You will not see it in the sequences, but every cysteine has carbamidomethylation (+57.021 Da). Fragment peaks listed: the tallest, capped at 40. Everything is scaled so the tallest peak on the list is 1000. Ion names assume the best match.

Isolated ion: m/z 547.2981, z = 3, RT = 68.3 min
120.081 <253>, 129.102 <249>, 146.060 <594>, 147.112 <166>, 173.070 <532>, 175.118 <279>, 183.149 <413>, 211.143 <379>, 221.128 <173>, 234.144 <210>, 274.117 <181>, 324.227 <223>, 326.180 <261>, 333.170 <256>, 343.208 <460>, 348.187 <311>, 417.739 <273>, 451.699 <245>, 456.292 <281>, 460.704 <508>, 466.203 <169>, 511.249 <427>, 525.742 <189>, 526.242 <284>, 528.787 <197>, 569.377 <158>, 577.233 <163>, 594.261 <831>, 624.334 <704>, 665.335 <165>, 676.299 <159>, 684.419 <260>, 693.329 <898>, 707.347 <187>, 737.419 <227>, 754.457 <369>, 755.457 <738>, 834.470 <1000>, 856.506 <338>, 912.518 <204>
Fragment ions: 147.112 y1+ +K; 234.144 y2+ +S; 348.187 y3+ +N; 511.249 y4+ +Y; 624.334 y5+ +L; 737.419 y6+ +I; 834.470 y7+ +P; 417.739 y7++; 466.203 b4+; 594.261 b5+ +Q; 693.329 b6+ +V; 129.102 y1-H2O+; 333.170 b3-H2O+; 577.233 b5-NH3+; 676.299 b6-NH3+; 665.335 a6+; 183.149 int. LP-CO; 211.143 int. LP; 324.227 int. LPI
ID: VNHDQVLPILYNSK
Confidence in the match: confident
Other possibilities: none in contention
Modified residues: none | Elemental formula: C74H118N20O22 | Precursor error: -0.3 ppm | Intensity explained: 52% | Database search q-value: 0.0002 | Source protein: Actin cytoskeleton-regulatory complex protein END3 (END3, P39013) | Protein positions: 26-39 | Observed mass: 1638.872 Da | Stretches of unproven order: V1-D4

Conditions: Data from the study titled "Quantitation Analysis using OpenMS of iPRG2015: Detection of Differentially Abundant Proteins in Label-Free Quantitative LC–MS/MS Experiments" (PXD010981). In terms of species, the sample is from Saccharomyces cerevisiae. Sample conditions: strain: S288c (ATCC 204508); material: tryptic digest of whole cells with spiked-in protein digests; spike-in mixture: sample 1. Digested with trypsin. These are HCD spectra acquired on Q Exactive.